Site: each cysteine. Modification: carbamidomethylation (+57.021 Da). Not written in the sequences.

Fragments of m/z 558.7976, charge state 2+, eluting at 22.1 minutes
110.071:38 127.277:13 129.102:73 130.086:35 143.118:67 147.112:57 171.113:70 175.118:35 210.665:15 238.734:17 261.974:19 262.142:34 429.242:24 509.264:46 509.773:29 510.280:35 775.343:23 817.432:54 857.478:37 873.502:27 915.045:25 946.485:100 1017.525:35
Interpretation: VAEGQELKDK - 99%
Cleavages seen: 5 of 9 | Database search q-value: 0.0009 | Precursor neutral mass: 1115.581 Da | Order taken from the database: G4-K8
Identified fragments:
147.112: y1
262.142: y2
817.432: y7
946.485: y8
1017.525: y9
509.264: y9++
171.113: b2
129.102: y1-H2O
130.086: y1-NH3
143.118: a2

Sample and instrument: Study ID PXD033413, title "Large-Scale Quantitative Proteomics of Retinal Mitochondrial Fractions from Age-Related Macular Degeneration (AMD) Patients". Organism(s): Homo sapiens. Proteolysis was carried out with trypsin. MS instrument: Orbitrap Fusion Lumos.